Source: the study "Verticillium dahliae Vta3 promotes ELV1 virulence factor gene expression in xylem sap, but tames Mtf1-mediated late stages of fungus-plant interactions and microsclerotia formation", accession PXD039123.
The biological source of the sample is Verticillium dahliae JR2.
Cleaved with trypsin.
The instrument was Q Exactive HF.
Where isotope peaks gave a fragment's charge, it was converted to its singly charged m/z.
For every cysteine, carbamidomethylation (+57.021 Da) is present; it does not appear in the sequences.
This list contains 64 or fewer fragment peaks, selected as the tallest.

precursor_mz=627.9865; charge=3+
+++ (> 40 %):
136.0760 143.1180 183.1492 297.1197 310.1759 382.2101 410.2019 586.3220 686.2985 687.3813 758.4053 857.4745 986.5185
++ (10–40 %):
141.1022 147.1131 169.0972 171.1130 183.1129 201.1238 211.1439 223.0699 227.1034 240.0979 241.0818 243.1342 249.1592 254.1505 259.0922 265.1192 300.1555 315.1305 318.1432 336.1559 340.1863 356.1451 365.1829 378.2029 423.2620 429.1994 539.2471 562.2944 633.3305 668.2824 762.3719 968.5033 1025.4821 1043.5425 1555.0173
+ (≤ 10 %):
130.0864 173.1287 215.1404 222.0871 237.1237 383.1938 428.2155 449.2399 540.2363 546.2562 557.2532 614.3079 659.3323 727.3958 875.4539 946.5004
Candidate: EQGLEEPIEVATYLYK [99%]
Elemental formula: C86H132N18O29; Calculated monoisotopic mass: 1880.9408 Da; Precursor mass error: -1.6 ppm; Explained intensity: 79%; Protein: Pyruvate decarboxylase (BJF96_g10023, A0A2J8D0J1); Residues: 6-21; Organism: Verticillium dahliae; Neutral mass: 1880.938 Da; Stretches of unproven order: E1-G3, P7-I8
Peak labels: 130.0864 y1-17, 136.0760 Y immonium, 143.1180 internal-GL-28, 147.1131 y1, 171.1130 internal-GL, 183.1492 internal-PI-28, 211.1439 internal-PI, 215.1404 internal-LE-28, 227.1034 internal-EP, 237.1237 internal-TY-28, 240.0979 b2-18, 241.0818 b2-17, 243.1342 internal-LE, 259.0922 internal-EE, 265.1192 internal-TY, 297.1197 b3-18, 300.1555 internal-GLE, 310.1759 y2, 315.1305 b3, 318.1432 internal-ATY-18, 336.1559 internal-ATY, 340.1863 internal-EPI, 356.1451 internal-EEP, 378.2029 internal-TYL, 410.2019 b4-18, 423.2620 y3, 428.2155 b4, 429.1994 internal-GLEE, 449.2399 internal-ATYL, 539.2471 b5-18, 540.2363 b5-17, 557.2532 b5, 586.3220 y4, 668.2824 b6-18, 686.2985 b6, 687.3813 y5, 758.4053 y6, 857.4745 y7, 968.5033 y8-18, 986.5185 y8, 1025.4821 b9